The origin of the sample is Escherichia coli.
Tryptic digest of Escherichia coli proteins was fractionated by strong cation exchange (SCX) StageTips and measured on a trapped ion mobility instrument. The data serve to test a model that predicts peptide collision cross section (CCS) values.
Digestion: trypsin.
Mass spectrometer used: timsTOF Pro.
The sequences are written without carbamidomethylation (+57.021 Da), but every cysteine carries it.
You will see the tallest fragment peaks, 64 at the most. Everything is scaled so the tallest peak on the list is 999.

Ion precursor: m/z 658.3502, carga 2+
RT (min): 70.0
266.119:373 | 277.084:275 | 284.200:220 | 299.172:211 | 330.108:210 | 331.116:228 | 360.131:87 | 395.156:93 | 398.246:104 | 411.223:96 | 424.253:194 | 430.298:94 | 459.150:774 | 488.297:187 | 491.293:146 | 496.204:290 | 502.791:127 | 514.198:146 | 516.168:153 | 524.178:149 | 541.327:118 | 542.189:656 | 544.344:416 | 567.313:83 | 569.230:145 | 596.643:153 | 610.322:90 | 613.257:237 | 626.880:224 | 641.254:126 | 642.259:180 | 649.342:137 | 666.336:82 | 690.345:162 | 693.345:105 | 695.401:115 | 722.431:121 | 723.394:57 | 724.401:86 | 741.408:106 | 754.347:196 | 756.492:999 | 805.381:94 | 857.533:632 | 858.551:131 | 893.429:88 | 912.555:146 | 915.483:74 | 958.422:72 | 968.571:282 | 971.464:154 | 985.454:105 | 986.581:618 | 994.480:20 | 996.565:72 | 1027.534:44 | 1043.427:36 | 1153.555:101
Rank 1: (pyro)-QAM(ox)ETVINALVK
P(correct): 99%
Also possible: none
Modifications: cyclisation to pyroglutamate on the N-terminus and oxidation on M3 | Molecular formula: C57H98N14O19S | Calculated mass: 1314.6853 Da | Precursor mass error: +0.4 ppm | Intensity explained: 50% | Backbone bonds with an ion: 6 of 11 | Measured neutral mass: 1314.686 Da | Residues whose order the peaks leave open: Q1-A2, V6-I7, A9-K12
Annotated peaks: y7 (756.492) | b4 (459.150) | b5-H2O (542.189) | y8 (857.533) | y9 (986.581) | y5 (544.344) | y9-H2O (968.571) | internal M(ox)E (277.084) | b3 (330.108) | b7-H2O (754.347) | prec-H2O²⁺ (649.342) | b6-H2O (641.254) | y4 (430.298) | b4-CH4SO (395.156) | b9-CH4SO (893.429) | y10²⁺ (567.313)